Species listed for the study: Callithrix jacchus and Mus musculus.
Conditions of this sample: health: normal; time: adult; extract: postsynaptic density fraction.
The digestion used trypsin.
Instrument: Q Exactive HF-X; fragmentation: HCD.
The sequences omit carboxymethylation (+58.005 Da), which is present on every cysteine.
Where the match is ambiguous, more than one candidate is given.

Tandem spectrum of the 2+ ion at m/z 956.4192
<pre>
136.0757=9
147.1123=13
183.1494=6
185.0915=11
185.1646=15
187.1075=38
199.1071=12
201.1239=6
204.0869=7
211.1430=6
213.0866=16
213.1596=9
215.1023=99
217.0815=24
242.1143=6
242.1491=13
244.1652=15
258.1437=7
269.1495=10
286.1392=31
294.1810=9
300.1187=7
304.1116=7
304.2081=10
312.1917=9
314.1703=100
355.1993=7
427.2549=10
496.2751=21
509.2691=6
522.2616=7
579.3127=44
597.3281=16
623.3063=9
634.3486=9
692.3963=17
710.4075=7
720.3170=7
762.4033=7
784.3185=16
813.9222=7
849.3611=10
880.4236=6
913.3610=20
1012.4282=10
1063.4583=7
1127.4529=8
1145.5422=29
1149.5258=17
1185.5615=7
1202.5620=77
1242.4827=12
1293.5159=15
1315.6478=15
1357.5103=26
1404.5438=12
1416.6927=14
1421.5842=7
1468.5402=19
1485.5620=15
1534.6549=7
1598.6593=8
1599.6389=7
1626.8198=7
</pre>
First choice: DVVIQDDDVECTM[+15.9949]VEK (0.90)
Molecular formula: C77H126N18O34S2
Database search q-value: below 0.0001
Precursor neutral mass: 1910.824 Da
Residues the ladder does not order: D1-V2, M13-E15
Identified fragments: 147.1123 = y1; 522.2616 = y4; 623.3063 = y5; 784.3185 = y6; 913.3610 = y7; 1012.4282 = y8; 1127.4529 = y9; 1242.4827 = y10; 1357.5103 = y11; 1485.5620 = y12; 1598.6593 = y13; 849.3611 = y14 2+; 215.1023 = b2; 314.1703 = b3; 427.2549 = b4; 258.1437 = y2-H2O; 720.3170 = y6-CH4SO; 1063.4583 = y9-CH4SO; 1293.5159 = y11-CH4SO; 1468.5402 = y12-NH3; 1534.6549 = y13-CH4SO; 187.1075 = a2; 185.1646 = int VI-CO; 213.1596 = int VI; 242.1491 = int IQ